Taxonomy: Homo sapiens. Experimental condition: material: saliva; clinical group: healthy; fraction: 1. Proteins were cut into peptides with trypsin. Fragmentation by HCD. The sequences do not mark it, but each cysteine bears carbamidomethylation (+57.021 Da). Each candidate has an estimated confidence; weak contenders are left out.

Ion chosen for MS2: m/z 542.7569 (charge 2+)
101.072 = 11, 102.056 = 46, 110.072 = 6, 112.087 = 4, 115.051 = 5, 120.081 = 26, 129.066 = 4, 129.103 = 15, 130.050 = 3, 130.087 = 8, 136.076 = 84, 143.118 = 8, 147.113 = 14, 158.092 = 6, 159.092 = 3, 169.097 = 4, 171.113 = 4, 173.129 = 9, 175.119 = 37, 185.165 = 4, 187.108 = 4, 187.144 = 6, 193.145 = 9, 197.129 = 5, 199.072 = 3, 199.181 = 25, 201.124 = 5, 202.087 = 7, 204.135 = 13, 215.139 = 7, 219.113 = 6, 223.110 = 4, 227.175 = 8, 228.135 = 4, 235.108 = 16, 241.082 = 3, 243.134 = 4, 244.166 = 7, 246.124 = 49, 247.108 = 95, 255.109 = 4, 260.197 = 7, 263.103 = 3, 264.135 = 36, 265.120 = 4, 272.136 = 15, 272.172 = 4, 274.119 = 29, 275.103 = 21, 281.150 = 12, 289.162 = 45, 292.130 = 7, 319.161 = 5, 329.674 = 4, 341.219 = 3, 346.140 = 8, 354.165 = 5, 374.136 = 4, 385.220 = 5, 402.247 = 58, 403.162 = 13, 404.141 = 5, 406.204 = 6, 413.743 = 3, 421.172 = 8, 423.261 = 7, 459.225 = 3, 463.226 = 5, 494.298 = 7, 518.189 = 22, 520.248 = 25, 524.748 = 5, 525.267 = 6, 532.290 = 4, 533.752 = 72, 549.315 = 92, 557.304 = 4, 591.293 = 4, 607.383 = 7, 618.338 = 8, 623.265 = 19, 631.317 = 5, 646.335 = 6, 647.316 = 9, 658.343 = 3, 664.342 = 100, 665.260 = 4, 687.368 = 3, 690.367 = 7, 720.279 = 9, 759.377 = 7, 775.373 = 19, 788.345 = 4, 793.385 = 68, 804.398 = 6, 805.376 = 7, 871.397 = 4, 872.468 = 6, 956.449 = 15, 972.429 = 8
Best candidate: QYEN[Deamidated]FINR, 0.99
Modifications: deamidation on N4
Elemental formula: C48H69N13O16
Matched intensity: 60%
Bonds covered: 7 of 7
Protein's organism: Homo sapiens
Stretches of unproven order: none
Ions assigned:
mz,ion
175.119,y1
289.162,y2
402.247,y3
549.315,y4
664.342,y5
793.385,y6
956.449,y7
292.130,b2
421.172,b3
158.092,y1-NH3
272.136,y2-NH3
385.220,y3-NH3
532.290,y4-NH3
647.316,y5-NH3
775.373,y6-H2O
274.119,b2-H2O
275.103,b2-NH3
403.162,b3-H2O
404.141,b3-NH3
518.189,b4-H2O
665.260,b5-H2O
101.072,a1
264.135,a2
533.752,prec-H2O²⁺
228.135,internal IN
235.108,internal N[Deamidated]F-CO
263.103,internal N[Deamidated]F
102.056,E immonium
112.087,R-NH3 immonium
120.081,F immonium
136.076,Y immonium